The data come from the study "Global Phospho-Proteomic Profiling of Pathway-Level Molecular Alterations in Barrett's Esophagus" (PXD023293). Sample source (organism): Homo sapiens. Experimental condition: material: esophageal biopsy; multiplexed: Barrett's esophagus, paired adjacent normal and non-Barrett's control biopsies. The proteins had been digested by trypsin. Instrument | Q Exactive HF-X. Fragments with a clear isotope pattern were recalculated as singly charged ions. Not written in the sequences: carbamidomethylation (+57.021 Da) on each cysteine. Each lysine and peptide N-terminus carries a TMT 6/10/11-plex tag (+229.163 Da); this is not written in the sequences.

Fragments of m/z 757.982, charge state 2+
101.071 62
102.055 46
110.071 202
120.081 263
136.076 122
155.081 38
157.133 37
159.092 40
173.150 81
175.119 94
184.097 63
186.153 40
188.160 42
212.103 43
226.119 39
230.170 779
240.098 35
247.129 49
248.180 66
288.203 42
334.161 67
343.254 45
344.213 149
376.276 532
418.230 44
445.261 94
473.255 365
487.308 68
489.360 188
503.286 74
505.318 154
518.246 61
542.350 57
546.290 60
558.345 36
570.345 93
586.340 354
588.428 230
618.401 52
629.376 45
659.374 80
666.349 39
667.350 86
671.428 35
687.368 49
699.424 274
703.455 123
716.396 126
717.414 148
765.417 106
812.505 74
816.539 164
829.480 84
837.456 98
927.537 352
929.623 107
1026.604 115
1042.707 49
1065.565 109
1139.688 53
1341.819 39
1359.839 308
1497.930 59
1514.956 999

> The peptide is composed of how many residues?
Peptide length = 9 residues.

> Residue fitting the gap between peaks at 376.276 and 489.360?
Observed 113.084, residue mass 113.084, matched to leucine or isoleucine (L/I).

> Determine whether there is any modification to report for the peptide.
The answer is no.

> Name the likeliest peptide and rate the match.
NELILDVLK [very high]

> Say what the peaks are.
| m/z | ion |
|---|---|
| 102.055 | imm E |
| 230.170 | whole tag |
| 344.213 | b1 |
| 376.276 | y1 |
| 445.261 | a2 |
| 473.255 | b2 |
| 489.360 | y2 |
| 558.345 | a3 |
| 586.340 | b3 |
| 588.428 | y3 |
| 671.428 | a4 |
| 699.424 | b4 |
| 703.455 | y4 |
| 812.505 | b5 |
| 816.539 | y5 |
| 927.537 | b6 |
| 929.623 | y6 |
| 1026.604 | b7 |
| 1042.707 | y7 |
| 1139.688 | b8 |
| 1514.956 | p |

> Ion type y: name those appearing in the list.
y1, y2, y3, y4, y5, y6 and y7.